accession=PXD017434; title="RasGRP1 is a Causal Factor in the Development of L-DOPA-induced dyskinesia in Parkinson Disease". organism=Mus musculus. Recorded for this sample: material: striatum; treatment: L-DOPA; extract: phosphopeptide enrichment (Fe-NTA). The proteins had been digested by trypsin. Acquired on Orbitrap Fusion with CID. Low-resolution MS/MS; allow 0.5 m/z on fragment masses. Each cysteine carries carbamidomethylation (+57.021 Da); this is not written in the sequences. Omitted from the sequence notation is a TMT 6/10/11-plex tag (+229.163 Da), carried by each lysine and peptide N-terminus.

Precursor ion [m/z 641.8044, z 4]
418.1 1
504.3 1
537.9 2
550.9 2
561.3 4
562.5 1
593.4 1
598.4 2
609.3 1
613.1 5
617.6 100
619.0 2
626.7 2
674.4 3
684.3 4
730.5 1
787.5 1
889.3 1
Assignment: ESDILS[Phospho]DEDEDFHHPLK
ID confidence: 0.99
Next best: none
Formula: C103[13C]8H169N24[15N]2O41P
Monoisotopic mass: 2563.1885 Da
Precursor error: -0.0 ppm
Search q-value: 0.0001
Protein match: Rho guanine nucleotide exchange factor TIAM2 (Tiam2, Q6ZPF3)
Taxon: Mus musculus
Precursor neutral mass: 2563.188 Da
Fragment assignments:
617.6: precursor-H3PO4 4+
684.3: y9 2+
561.3: b3
674.4: b4
537.9: y11 3+
562.5: b3 13C